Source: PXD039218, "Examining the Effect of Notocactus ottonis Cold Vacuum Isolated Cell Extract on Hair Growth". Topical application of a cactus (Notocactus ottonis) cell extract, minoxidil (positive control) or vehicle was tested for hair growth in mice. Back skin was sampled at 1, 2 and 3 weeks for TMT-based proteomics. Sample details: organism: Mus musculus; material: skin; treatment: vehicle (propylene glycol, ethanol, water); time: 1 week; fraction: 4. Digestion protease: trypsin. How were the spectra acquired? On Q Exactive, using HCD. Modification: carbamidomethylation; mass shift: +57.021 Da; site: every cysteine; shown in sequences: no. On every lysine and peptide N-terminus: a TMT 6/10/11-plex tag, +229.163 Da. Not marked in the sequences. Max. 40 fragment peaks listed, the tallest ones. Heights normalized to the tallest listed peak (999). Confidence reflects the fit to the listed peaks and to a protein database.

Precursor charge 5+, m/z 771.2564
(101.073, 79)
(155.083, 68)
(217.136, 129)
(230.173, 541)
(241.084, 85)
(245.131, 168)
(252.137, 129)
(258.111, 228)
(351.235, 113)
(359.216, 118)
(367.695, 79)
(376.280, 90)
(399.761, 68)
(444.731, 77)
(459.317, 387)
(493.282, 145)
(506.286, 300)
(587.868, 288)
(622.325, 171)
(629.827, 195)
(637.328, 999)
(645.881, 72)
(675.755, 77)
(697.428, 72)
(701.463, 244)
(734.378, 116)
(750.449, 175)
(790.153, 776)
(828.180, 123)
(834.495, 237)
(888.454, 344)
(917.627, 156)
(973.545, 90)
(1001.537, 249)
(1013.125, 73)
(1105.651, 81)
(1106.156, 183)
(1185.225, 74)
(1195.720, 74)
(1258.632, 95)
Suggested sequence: EFMPPGLQELIPFVKPAPIDQEPSKK - confident
Elemental formula: C169[13C]16H295N35[15N]4O46S
Calculated monoisotopic mass: 3851.2082 Da
Matched intensity: 83%
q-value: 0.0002
Protein match: Serine--tRNA ligase, cytoplasmic (Sars1, P26638)
Location: 458-483
Order not shown by the fragments: P5-G6, Q8-E9, P12-V14, P16-A17, P18-D20, Q21-E22, P23-K25
Peak labels: imm(Q) at 101.07; internal PG at 155.08; internal PF-CO at 217.14; cleaved tag at 230.17; internal PF at 245.13; internal PPG at 252.14; internal QE at 258.11; b1+ at 359.22; y1+ at 376.28; y4++ at 459.32; internal PPGLQ at 493.28; b2+ at 506.29; y6++ at 587.87; internal PPGLQE at 622.33; b3+ at 637.33; y12+++ at 675.76; internal PFVK at 701.46; b4+ at 734.38; y9++ at 750.45; y15+++ at 790.15; y11++ at 834.50; b6+ at 888.45; y4+ at 917.63; a7+ at 973.55; b7+ at 1001.54; y12++ at 1013.13; b9+ at 1258.63